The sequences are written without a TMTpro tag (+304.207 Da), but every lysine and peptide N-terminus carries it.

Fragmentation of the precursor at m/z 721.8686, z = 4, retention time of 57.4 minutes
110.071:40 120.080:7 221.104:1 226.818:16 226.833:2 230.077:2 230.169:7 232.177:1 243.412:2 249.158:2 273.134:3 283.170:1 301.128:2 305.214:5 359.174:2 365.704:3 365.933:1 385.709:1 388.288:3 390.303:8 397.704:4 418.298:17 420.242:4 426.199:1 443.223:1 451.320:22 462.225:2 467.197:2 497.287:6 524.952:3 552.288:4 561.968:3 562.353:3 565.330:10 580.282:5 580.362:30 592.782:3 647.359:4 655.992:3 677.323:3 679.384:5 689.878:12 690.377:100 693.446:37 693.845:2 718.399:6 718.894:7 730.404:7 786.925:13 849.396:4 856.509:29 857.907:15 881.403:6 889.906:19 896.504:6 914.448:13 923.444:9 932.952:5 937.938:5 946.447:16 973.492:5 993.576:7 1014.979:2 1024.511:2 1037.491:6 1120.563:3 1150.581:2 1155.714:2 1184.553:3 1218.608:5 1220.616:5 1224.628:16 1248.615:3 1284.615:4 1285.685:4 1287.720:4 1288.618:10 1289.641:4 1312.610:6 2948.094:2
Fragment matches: y1+ +K (451.320), y2+ +E (580.362), y3+ +L (693.446), y4+ +Y (856.509), y5+ +H (993.576), y5++ (497.287), y9++ (689.878), y10++ +G (718.399), y11++ +H (786.925), y11+++ (524.952), b1+ +I (418.298), b2+ +M[+15.9949] (565.330), b3+ +N (679.384), b5+ +DE (923.444), b6+ +N (1037.491), b7+ +F (1184.553), b8+ +Q (1312.610), b13++ (889.906), b14++ +I (946.447), b15++ +H (1014.979), y2-H2O+ (562.353), y4-NH3++ (420.242), b4-CH4SO+ (730.404), b6-CH4SO+ (973.492), b7-CH4SO+ (1120.563), b8-CH4SO+ (1248.615), b14-NH3++ (937.938), a1+ (390.303), a8+ (1284.615), int. ND (230.077), int. HY-CO (273.134), int. HY (301.128), imm H (110.071), imm F (120.080), whole tag (305.214), y10++ iso1 (718.894)
Suggested sequence: IM[+15.9949]NDENFQHGGTNIHYLEK [99%]
Calculated monoisotopic mass: 2883.4471 Da | Precursor mass error: -0.6 ppm | Share of listed intensity explained: 56% | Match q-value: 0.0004 | Measured neutral mass: 2883.445 Da | Order not fixed by the main ion series: D4-E5, G11-N13

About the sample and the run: Protease used: trypsin. Instrument used: Orbitrap Fusion Lumos.